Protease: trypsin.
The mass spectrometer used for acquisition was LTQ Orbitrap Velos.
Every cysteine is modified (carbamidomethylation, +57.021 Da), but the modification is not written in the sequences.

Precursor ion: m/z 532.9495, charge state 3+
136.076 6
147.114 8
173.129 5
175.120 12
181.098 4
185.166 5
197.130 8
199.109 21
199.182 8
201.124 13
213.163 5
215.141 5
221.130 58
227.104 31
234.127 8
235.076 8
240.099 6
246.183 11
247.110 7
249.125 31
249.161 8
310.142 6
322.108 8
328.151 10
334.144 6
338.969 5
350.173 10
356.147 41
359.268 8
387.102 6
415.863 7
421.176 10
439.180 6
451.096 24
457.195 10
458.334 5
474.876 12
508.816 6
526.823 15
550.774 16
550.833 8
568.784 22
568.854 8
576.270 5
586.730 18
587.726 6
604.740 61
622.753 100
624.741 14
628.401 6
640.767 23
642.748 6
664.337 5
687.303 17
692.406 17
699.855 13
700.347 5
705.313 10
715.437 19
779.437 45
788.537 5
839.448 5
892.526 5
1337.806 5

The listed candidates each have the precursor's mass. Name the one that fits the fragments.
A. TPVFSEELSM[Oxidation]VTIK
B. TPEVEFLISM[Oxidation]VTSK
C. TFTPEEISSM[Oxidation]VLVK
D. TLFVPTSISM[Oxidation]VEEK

Choose C, TFTPEEISSM[Oxidation]VLVK. Ion types: b and y; matched: 3 for A, 4 for B, 11 for C and 3 for D.

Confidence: high
Identified fragments:
y1	147.114
a2	221.130
y2	246.183
b2	249.125
internal TPE-H2O	310.142
internal SSM[Oxidation]	322.108
internal TPE	328.151
internal SM[Oxidation]V	334.144
b3	350.173
internal PEE	356.147
y3	359.268
internal SSM[Oxidation]V	421.176
internal TPEE	457.195
y4	458.334
b5	576.270
b6-H2O	687.303
y6	692.406
b6	705.313
y7-CH4SO	715.437
y7	779.437
y8	892.526